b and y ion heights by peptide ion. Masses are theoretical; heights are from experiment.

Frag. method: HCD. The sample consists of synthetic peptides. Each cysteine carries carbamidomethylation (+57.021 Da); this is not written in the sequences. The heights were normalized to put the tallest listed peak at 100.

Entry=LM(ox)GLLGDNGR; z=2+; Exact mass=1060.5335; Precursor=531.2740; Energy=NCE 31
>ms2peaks
175.119 10 y1+
232.140 2 y2+
261.127 23 b2+
316.162 2 y6++
318.148 35 b3+
346.183 26 y3+
431.232 16 b4+
461.210 12 y4+
474.732 6 y9++
518.232 65 y5+
631.316 63 y6+
744.400 10 y7+
801.421 100 y8+
948.457 7 y9+

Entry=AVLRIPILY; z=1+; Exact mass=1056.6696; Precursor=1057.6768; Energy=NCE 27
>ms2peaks
171.113 5 b2+
295.165 8 y2+
440.298 76 b4+
505.302 58 y4+
553.382 74 b5+
618.386 10 y5+
763.519 17 b7+
876.603 100 b8+
887.571 6 y7+

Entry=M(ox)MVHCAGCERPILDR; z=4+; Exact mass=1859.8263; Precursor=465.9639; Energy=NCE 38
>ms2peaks
175.119 82 y1+
279.083 9 b2+
290.146 6 y2+
307.187 4 y5++
338.124 2 b5++
378.152 4 b3+
385.238 12 y6++
403.230 14 y3+
449.759 9 y7++
495.235 38 y12+++
515.211 4 b4+
516.314 2 y4+
528.257 4 y13+++
529.774 14 y8++
558.285 56 y9++
593.803 65 y10++
613.367 43 y5+
673.819 100 y11++
742.348 30 y12++
791.883 4 y13++